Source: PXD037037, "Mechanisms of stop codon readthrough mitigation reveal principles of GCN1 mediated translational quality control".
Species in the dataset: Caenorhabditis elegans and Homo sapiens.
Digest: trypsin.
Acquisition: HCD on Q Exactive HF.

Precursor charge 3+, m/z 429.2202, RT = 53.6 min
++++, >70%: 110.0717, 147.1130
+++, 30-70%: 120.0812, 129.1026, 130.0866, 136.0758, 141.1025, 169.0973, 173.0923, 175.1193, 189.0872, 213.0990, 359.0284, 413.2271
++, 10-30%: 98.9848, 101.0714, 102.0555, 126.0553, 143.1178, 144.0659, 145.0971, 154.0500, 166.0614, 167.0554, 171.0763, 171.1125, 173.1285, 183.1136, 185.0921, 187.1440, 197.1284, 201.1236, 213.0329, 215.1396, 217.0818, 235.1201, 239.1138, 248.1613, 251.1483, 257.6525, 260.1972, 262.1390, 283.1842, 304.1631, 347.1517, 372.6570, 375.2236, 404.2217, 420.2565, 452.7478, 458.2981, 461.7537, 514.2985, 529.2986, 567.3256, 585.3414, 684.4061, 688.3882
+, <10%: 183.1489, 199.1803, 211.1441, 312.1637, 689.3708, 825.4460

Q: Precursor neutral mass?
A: Multiplying (m/z − 1.00728) by 3 gives a neutral mass of 1284.639 Da.

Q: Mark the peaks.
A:
147.1130	y(1)+
248.1613	y(2)+
458.2981	y(4)+
688.3882	y(6)+
825.4460	y(7)+
413.2271	y(7)++
461.7537	y(8)++
217.0818	b(2)+
129.1026	y(1)-H2O+
130.0866	y(1)-NH3+
404.2217	y(7)-H2O++
452.7478	y(8)-H2O++
189.0872	a(2)+
102.0555	immonium E
110.0717	immonium H
120.0812	immonium F

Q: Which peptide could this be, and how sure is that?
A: SEFPHTEPLTK
Probability: 99%

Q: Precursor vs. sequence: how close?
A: That is an error of +2.9 ppm, since the calculated m/z is 429.2189.

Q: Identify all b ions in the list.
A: b2.

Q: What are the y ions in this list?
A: y1, y2, y4, y6, y7 and y8.

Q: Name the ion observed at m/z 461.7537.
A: The identity of the m/z 461.7537 peak is y(8)++: the last 8 residues (PHTEPLTK), charge 2+.